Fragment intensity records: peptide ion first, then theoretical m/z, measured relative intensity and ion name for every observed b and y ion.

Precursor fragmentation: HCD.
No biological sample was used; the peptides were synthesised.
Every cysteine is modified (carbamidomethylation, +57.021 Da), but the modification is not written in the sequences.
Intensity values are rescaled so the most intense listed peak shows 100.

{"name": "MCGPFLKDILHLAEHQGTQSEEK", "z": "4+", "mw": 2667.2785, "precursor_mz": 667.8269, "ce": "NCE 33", "peak_mz": [147.11, 276.16, 292.08, 349.10, 492.23, 498.57, 522.24, 622.28, 656.83, 678.82, 692.70, 747.35, 774.07, 778.36, 793.08, 803.89, 813.41, 841.40, 846.42, 881.94, 906.42, 917.95, 949.43, 982.00, 1243.55], "int": [59, 39, 61, 18, 19, 19, 17, 16, 16, 26, 15, 44, 45, 64, 100, 18, 25, 23, 65, 41, 33, 25, 18, 20, 16], "assignment": ["y1", "y2", "b2", "b3", "y4", "y13+++", "y9++", "y11++", "b11++", "y12++", "y18+++", "y13++", "y20+++", "y7", "y21+++", "y14++", "b14++", "b22+++", "y22+++", "b15++", "y8", "y16++", "b8", "y17++", "y11"]}

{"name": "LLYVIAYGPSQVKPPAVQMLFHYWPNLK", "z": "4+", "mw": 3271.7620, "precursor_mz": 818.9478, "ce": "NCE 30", "peak_mz": [147.11, 227.18, 236.15, 260.20, 374.24, 390.24, 471.29, 479.25, 489.31, 552.78, 602.39, 609.33, 657.37, 673.43, 788.41, 794.09, 813.10, 818.45, 820.44, 836.49, 867.45, 872.46, 891.13, 920.98, 928.83, 957.49, 961.85, 985.03, 1016.21, 1034.56, 1104.56, 1190.64, 1219.15, 1300.68], "int": [18, 100, 5, 10, 5, 93, 38, 11, 46, 10, 12, 7, 14, 12, 4, 33, 88, 27, 18, 4, 72, 6, 90, 48, 90, 24, 26, 25, 31, 9, 16, 12, 13, 10], "assignment": ["y1", "b2", "y4++", "y2", "y3", "b3", "y4", "y7++", "b4", "y8++", "b5", "y9++", "y5", "b6", "y12++", "y20+++", "y21+++", "b22+++", "y6", "b7", "y22+++", "y14++", "y23+++", "y15++", "y24+++", "y7", "y25+++", "y16++", "y26+++", "y17++", "y8", "y20++", "y21++", "y22++"]}

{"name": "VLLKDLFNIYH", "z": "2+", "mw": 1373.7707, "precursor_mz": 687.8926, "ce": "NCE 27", "peak_mz": [156.08, 213.16, 319.14, 326.24, 432.22, 454.34, 472.28, 525.27, 528.83, 546.27, 569.37, 581.82, 638.36, 682.45, 693.34, 806.42, 829.52, 921.45, 943.56, 1049.54, 1056.65, 1162.63, 1219.71, 1275.71], "int": [100, 50, 49, 11, 8, 3, 5, 30, 3, 12, 12, 59, 21, 10, 19, 15, 8, 49, 17, 31, 24, 22, 27, 1], "assignment": ["y1", "b2", "y2", "b3", "y3", "b4", "b8++", "y8++", "b9++", "y4", "b5", "y9++", "y10++", "b6", "y5", "y6", "b7", "y7", "b8", "y8", "b9", "y9", "b10", "y10"]}

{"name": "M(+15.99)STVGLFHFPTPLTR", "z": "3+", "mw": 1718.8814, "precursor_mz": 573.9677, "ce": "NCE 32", "peak_mz": [175.12, 235.07, 243.66, 276.17, 294.18, 336.12, 342.71, 389.25, 416.24, 445.22, 484.77, 486.30, 492.21, 558.30, 587.35, 605.30, 614.85, 643.36, 684.40, 692.89, 743.41, 752.36, 786.93, 831.47, 889.42, 968.53, 1115.60, 1228.68, 1285.71], "int": [5, 16, 3, 2, 1, 2, 4, 1, 3, 3, 11, 18, 1, 6, 4, 1, 3, 30, 100, 16, 15, 2, 8, 32, 2, 11, 4, 1, 1], "assignment": ["y1", "b2", "y4++", "y2", "y5++", "b3", "y6++", "y3", "y7++", "b8++", "y8++", "y4", "b5", "y9++", "y5", "b6", "y10++", "y11++", "y6", "y12++", "y13++", "b7", "y14++", "y7", "b8", "y8", "y9", "y10", "y11"]}

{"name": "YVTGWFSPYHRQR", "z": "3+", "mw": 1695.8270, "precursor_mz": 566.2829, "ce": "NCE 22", "peak_mz": [263.14, 364.19, 421.21, 428.73, 472.25, 545.78, 607.29, 638.82, 667.33, 717.85, 767.39], "int": [18, 3, 1, 1, 2, 8, 1, 5, 16, 100, 5], "assignment": ["b2", "b3", "b4", "y6++", "y7++", "y8++", "b5", "y9++", "y10++", "y11++", "y12++"]}

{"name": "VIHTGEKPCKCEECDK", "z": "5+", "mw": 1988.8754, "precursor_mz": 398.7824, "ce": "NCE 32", "peak_mz": [147.11, 262.14, 409.16, 422.17, 547.56, 551.21, 564.71, 593.25, 613.24, 677.28, 680.26, 770.32, 820.84, 840.29, 968.38, 1128.41, 1225.46], "int": [49, 20, 23, 34, 28, 28, 29, 23, 100, 26, 23, 33, 13, 35, 11, 8, 16], "assignment": ["y1", "y2", "y9+++", "y3", "y13+++", "y4", "y8++", "y14+++", "y9++", "y10++", "y5", "y12++", "y13++", "y6", "y7", "y8", "y9"]}

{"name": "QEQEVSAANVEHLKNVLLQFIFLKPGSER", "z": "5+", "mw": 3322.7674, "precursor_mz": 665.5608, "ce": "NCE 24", "peak_mz": [175.12, 258.11, 273.14, 337.19, 386.17, 393.73, 398.56, 441.25, 448.22, 467.26, 478.94, 515.21, 516.64, 521.93, 523.80, 545.27, 592.97, 597.34, 630.37, 630.66, 661.37, 668.07, 668.36, 673.36, 701.31, 711.04, 713.75, 717.91, 756.77, 760.07, 774.45, 782.39, 786.45, 789.79, 797.76, 823.99, 827.80, 851.48, 875.16, 881.01, 884.48, 904.17, 937.20], "int": [9, 100, 49, 10, 13, 4, 7, 10, 3, 38, 22, 30, 8, 3, 45, 78, 16, 71, 6, 23, 93, 6, 19, 9, 9, 9, 13, 85, 27, 5, 30, 7, 5, 14, 4, 4, 39, 37, 19, 5, 6, 44, 5], "assignment": ["y1", "b2", "y5++", "y6++", "b3", "y7++", "y10+++", "y11+++", "y4", "y8++", "y12+++", "b4", "y13+++", "b14+++", "y9++", "y5", "b16+++", "y10++", "y16+++", "b17+++", "y11++", "y17+++", "b18+++", "y6", "b6", "b19+++", "y18+++", "y12++", "y19+++", "b20+++", "y13++", "b14++", "y7", "y20+++", "b21+++", "y14++", "y21+++", "y22+++", "y23+++", "y15++", "b23+++", "y24+++", "y25+++"]}

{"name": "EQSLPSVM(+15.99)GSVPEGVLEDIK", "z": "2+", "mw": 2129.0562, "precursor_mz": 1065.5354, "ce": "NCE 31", "peak_mz": [147.11, 258.11, 260.20, 345.14, 375.22, 458.22, 504.27, 593.32, 617.35, 695.35, 741.38, 773.44, 836.93, 893.47, 999.54, 1098.60, 1185.64, 1242.66, 1389.69, 1488.76, 1575.79, 1672.85], "int": [9, 21, 17, 21, 10, 6, 10, 29, 17, 5, 8, 10, 38, 6, 100, 8, 5, 29, 17, 6, 5, 22], "assignment": ["y1", "b2", "y2", "b3", "y3", "b4", "y4", "y11++", "y5", "y13++", "b7", "y7", "y16++", "y17++", "y9", "y10", "y11", "y12", "y13", "y14", "y15", "y16"]}

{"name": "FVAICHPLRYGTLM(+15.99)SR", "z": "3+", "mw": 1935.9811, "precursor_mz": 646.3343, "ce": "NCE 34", "peak_mz": [175.12, 247.14, 318.18, 431.27, 605.32, 629.33, 673.85, 753.87, 810.41, 825.41, 838.43, 845.93, 895.46], "int": [49, 80, 41, 11, 41, 19, 24, 57, 34, 14, 9, 100, 18], "assignment": ["y1", "b2", "b3", "b4", "y10++", "b10++", "y11++", "y12++", "y13++", "b7", "b14++", "y14++", "y15++"]}